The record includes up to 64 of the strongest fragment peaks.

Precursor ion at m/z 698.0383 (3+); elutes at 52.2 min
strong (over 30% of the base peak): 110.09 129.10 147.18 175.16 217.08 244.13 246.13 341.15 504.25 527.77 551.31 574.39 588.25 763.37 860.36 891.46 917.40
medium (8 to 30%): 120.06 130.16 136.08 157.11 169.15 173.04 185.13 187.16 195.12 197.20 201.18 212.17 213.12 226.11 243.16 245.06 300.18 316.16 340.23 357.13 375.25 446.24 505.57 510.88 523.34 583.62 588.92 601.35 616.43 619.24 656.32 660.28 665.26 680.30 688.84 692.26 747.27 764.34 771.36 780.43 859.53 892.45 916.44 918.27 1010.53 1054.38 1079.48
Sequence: ALRPLPDKFHGLQDQ(+0.98)EAR (confidence 99%)
Modifications: deamidation on Q15
Formula: C92H146N28O28
Error: +3.3 ppm
Cleavages seen: 14 of 17
Neutral mass: 2091.093 Da
Fragment annotation: 175.16 is y1; 246.13 is y2; 375.25 is y3; 504.25 is y4; 619.24 is y5; 747.27 is y6; 860.36 is y7; 917.40 is y8; 1054.38 is y9; 527.77 is y9 2+; 601.35 is y10 2+; 665.26 is y11 2+; 771.36 is y13 2+; 185.13 is b2; 341.15 is b3; 551.31 is b5; 763.37 is b7; 891.46 is b8; 446.24 is b8 2+; 588.25 is b10 2+; 859.53 is b15 2+; 357.13 is y3-H2O; 656.32 is y11-H2O 2+; 510.88 is b9-H2O 2+; 157.11 is a2; 523.34 is a5; 692.26 is prec-H2O 3+; 110.09 is immonium H; 120.06 is immonium F; 764.34 is b7 iso1; 892.45 is b8 iso1; 918.27 is y8 iso1

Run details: organism=Salmonella phage SPN3US. Experimental condition: material: cells; medium: M9CA medium with glucose. Protease for the digest: trypsin. Mass spectrometer: Orbitrap Fusion Lumos. The fragment scans are low resolution (about ±0.5 m/z).